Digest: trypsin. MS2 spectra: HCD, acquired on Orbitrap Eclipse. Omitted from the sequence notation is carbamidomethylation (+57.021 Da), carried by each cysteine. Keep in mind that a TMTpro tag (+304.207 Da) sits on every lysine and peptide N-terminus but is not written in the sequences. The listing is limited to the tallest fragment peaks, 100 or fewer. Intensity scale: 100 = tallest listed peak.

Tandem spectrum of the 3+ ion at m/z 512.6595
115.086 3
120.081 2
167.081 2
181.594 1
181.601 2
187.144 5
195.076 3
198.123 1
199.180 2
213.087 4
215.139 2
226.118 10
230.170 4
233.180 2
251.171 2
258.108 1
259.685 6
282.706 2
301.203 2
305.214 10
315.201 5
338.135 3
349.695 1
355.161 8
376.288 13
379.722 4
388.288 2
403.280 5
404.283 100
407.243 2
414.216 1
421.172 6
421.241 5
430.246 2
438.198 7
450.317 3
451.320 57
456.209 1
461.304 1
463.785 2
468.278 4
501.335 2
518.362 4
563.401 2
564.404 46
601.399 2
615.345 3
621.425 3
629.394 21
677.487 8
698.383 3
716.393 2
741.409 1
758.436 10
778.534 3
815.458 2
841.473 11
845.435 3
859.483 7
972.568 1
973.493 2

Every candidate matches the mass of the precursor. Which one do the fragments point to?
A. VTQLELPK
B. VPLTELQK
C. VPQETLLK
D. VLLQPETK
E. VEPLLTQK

Choice C, VPQETLLK. A count of matched b and y ions gives 2 for A, 3 for B, 11 for C, 2 for D and 2 for E.

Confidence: confident, 99%
Marked peaks: 187.144 -> TL-CO internal, 198.123 -> PQ-CO internal, 215.139 -> TL internal, 226.118 -> PQ internal, 258.108 -> QE internal, 282.706 -> y2^2+, 305.214 -> whole tag, 355.161 -> PQE internal, 376.288 -> a1, 404.283 -> b1, 451.320 -> y1, 456.209 -> PQET internal, 501.335 -> b2, 564.404 -> y2, 601.399 -> a3, 629.394 -> b3, 677.487 -> y3, 741.409 -> b4-NH3, 758.436 -> b4, 778.534 -> y4, 841.473 -> b5-H2O, 859.483 -> b5, 972.568 -> b6